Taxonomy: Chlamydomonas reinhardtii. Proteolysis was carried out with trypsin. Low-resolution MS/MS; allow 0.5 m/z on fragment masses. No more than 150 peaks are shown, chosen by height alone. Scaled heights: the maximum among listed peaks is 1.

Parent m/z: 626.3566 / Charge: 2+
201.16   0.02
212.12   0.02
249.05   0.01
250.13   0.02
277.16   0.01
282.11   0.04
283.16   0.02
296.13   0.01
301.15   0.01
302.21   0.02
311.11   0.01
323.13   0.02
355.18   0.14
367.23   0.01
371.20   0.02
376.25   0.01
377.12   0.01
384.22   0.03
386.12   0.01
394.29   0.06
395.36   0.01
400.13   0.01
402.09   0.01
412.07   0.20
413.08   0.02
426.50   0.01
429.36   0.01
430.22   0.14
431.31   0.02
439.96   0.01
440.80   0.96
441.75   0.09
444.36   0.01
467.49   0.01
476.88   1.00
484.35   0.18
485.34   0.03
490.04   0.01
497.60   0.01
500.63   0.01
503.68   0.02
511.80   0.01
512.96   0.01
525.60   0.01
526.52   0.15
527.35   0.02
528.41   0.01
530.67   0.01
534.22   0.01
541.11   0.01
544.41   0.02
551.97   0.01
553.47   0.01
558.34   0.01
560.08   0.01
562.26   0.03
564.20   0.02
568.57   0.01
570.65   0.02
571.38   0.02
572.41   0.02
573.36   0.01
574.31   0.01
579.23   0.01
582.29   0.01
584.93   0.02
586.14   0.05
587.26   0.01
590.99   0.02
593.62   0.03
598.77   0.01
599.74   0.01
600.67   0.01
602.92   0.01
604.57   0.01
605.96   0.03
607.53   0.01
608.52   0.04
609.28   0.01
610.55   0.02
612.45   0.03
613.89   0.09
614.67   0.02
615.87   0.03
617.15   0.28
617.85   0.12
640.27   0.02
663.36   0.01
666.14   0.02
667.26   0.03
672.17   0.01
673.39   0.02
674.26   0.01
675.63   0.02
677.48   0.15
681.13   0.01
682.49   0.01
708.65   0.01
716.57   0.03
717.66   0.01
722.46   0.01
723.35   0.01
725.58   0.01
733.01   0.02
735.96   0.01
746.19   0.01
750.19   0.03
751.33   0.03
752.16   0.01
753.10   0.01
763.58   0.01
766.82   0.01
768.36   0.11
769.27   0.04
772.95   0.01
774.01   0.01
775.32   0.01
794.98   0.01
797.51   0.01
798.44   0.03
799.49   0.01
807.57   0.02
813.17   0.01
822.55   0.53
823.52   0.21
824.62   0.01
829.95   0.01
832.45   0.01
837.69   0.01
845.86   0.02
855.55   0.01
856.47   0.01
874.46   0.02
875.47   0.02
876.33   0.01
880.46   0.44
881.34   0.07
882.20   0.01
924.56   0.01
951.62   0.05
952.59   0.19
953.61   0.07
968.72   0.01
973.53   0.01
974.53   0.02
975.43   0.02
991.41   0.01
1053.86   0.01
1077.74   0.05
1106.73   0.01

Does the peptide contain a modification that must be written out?
No, nothing to report.

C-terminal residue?
Arginine (R).

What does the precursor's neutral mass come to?
1250.699 Da, which is the difference m/z − 1.00728 multiplied by 2.

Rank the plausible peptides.
  AGATEPLQPLVR 99%

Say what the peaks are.
484.35 (y(4)), 612.45 (y(5)), 822.55 (y(7)), 951.62 (y(8)), 430.22 (b(5)), 640.27 (b(7)), 768.36 (b(8)), 1077.74 (b(11)), 412.07 (y(7)^2+ or b(5)-H2O), 617.15 (p-H2O^2+), 431.31 (b(5) iso1), 485.34 (y(4) iso1), 769.27 (b(8) iso1), 823.52 (y(7) iso1)

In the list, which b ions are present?
b5, b7, b8 and b11.

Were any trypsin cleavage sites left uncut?
No missed cleavages.

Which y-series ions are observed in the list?
y4, y5, y7 and y8.

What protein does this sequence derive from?
Uncharacterized protein (CHLRE_01g008950v5, A0A2K3E595), residues 135 to 146 (not unique: other genes encoding it, 2).